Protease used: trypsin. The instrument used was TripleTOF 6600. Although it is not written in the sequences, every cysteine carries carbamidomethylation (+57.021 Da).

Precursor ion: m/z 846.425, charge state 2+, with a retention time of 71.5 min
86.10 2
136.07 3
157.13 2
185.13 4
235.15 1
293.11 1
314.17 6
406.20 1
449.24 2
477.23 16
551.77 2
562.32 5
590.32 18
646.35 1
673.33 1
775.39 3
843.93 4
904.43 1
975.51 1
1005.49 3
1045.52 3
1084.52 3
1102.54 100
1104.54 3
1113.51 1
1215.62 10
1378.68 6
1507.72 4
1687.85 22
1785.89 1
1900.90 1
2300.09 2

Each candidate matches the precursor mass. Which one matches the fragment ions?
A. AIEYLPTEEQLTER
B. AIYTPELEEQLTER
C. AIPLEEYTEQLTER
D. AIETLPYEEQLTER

Candidate A. Totals of matched b and y ions: 13 for A, 6 for B, 4 for C and 7 for D.

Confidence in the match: 99%
Ions assigned: 86.10: imm. L/I | 136.07: imm. Y | 157.13: a2 | 185.13: b2 | 293.11: internal EY | 314.17: b3 | 406.20: internal IEY | 449.24: a4 | 477.23: b4 | 551.77: y9++ | 562.32: a5 | 590.32: b5 | 646.35: y5 | 775.39: y6 | 904.43: y7 | 1005.49: y8 | 1084.52: y9-H2O | 1102.54: y9 | 1215.62: y10 | 1378.68: y11 | 1507.72: y12